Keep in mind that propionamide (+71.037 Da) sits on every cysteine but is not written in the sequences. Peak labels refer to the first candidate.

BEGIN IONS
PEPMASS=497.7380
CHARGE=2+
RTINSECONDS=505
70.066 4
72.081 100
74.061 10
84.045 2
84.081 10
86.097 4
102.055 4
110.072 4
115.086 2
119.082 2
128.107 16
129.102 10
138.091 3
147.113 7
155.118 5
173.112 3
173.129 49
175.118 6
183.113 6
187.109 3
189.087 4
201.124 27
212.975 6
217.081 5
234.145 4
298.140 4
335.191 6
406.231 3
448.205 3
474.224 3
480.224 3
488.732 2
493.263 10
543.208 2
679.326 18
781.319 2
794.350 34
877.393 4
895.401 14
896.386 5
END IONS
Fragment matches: y1 +K at 147.11, y2 +S at 234.15, y3 +T at 335.19, y4 +A at 406.23, y5 +S at 493.26, y7 +GE at 679.33, y8 +D at 794.35, y9 +T at 895.40, y9^2 at 448.21, b2 +VT at 201.12, y1-H2O at 129.10, y9-H2O at 877.39, b2-H2O at 183.11, b3-H2O at 298.14, a2 at 173.13, p-H2O^2 at 488.73, int. TS at 189.09, int. TD at 217.08, imm. V at 72.08, imm. T at 74.06, imm. E-H2O at 84.05, imm. K-NH3 at 84.08, imm. E at 102.06
Rank 1: VTDGESATSK
Match probability: 0.99
Mods: none
Chemical formula: C39H67N11O19
Monoisotopic mass: 993.4615 Da
Precursor mass error: -0.0 ppm
Intensity explained: 82%
Bond coverage: 8 of 9
From protein: Dmx like 1 (DMXL1, A0A3Q1NC20)
Location: 1003-1012
Stretches of unproven order: G4-E5

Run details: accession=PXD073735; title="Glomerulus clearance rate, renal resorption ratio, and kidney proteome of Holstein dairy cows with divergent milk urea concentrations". Sample species: Bos taurus. Experimental condition: strain: German Holstein; material: kidney cortex and medulla; medium: total mixed ration, 15% crude protein. Peptides were produced with trypsin as the protease. Data acquired on Q Exactive HF.